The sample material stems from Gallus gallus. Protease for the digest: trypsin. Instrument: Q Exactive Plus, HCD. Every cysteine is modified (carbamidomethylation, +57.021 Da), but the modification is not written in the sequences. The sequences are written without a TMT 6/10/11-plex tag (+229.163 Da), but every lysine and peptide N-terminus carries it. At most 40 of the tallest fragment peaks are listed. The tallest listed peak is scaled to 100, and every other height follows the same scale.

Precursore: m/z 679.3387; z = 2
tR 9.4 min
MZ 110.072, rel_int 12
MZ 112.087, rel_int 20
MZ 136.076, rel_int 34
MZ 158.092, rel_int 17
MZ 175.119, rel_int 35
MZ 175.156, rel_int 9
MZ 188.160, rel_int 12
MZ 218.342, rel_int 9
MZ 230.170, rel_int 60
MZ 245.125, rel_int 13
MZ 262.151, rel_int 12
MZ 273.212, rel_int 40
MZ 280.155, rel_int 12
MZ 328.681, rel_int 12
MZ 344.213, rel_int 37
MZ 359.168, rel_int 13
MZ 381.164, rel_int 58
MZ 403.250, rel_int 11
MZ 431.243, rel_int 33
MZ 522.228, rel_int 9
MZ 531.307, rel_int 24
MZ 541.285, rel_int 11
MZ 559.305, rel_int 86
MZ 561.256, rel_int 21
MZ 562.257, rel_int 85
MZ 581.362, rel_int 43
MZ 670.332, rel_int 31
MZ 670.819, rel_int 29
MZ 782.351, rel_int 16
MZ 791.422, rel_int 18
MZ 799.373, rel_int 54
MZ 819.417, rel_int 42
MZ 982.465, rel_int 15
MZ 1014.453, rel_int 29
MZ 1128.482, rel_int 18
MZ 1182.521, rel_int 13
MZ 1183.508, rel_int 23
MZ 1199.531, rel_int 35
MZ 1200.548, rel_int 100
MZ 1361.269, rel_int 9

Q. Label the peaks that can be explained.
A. y1 at 175.119, y2 at 262.151, y6 at 799.373, y8 at 1014.453, b1 at 344.213, b2 at 431.243, b3 at 559.305, b5 at 819.417, y1-NH3 at 158.092, y2-NH3 at 245.125, y3-NH3 at 359.168, y4-NH3 at 522.228, y6-NH3 at 782.351, b3-H2O at 541.285, a2 at 403.250, a3 at 531.307, a5 at 791.422, prec-H2O++ at 670.332, prec-NH3++ at 670.819, imm R-NH3 at 112.087, imm Y at 136.076, cleaved tag at 230.170

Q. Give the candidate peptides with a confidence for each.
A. NSQPYYNSR
Est. probability: 0.99

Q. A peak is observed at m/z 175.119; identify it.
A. m/z 175.119, ion y1, the last residue (R), charge 1+.